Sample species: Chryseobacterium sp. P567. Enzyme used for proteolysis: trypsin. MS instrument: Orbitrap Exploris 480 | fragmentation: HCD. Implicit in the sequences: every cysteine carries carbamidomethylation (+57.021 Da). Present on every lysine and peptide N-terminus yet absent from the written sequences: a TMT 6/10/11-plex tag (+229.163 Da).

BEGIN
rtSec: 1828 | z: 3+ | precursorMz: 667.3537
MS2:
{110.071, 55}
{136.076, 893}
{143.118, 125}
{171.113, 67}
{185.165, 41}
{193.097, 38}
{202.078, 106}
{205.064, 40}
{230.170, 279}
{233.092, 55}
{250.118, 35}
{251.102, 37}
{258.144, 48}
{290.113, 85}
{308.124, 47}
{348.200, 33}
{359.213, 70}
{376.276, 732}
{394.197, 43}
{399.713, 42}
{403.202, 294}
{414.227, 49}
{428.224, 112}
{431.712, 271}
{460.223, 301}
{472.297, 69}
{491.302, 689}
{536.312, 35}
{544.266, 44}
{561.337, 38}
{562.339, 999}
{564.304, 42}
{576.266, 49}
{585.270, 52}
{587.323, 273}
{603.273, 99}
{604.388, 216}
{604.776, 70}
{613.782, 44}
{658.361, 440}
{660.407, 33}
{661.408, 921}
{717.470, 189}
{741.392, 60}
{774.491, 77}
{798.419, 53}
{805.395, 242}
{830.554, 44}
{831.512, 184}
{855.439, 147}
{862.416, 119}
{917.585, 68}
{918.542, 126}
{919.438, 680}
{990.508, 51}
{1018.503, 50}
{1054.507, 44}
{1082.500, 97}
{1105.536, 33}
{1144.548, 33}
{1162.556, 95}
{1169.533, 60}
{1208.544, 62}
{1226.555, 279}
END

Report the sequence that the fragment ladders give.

Precursor m/z 667.3537, charge 3+, neutral mass 1999.039 Da.

y-ion series, C-terminus onward, starting at 19.018 (water plus a proton):
y1 376.276: +357.258 = K(+229.16)
y2 491.302: +115.026 = D
y3 562.339: +71.037 = A
y4 661.408: +99.069 = V
y5 774.491: +113.083 = L/I
y6 831.512: +57.021 = G
y7 918.542: +87.030 = S
From the last y ion to the intact peptide (MH+): 1081.50 = an open gap

Take a proton (1.007) as the start and read the b series from the N-terminus:
b1 359.213: +358.206 = E with the terminal +229.16
b2 472.297: +113.084 = L/I
b3 587.323: +115.026 = D
b4 658.361: +71.038 = A
b5 805.395: +147.034 = M(+15.99)
b6 862.416: +57.021 = G
b7 919.438: +57.022 = G
b8 1082.500: +163.062 = Y
b9 1169.533: +87.033 = S
b10 1226.555: +57.022 = G

Peptide matched to the spectrum: EIDAM[+15.9949]GGYSGIVADK, computed mass 1999.034 Da. Note that the steps do not separate L from I.

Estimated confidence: almost certain, 99%
Ion assignments: 562.34 (y3), 661.41 (y4), 136.08 (immonium Y), 376.28 (y1), 491.30 (y2), 919.44 (b7), 658.36 (b4), 1226.56 (b10), 230.17 (cleaved tag), 587.32 (b3), 805.40 (b5), 831.51 (y6), 855.44 (b7-CH4SO), 918.54 (y7), 143.12 (int. GI-CO), 862.42 (b6), 1082.50 (b8), 1162.56 (b10-CH4SO), 290.11 (int. GYS-H2O), 774.49 (y5), 359.21 (b1), 472.30 (b2), 171.11 (int. GI), 1208.54 (b10-H2O), 741.39 (b5-CH4SO), 1169.53 (b9), 233.09 (int. YS-H2O), 798.42 (b6-CH4SO), 1018.50 (b8-CH4SO), 258.14 (int. SGI), 308.12 (int. GYS), 1054.51 (a8), 205.06 (int. M[+15.9949]G), 251.10 (int. YS), 1105.54 (b9-CH4SO)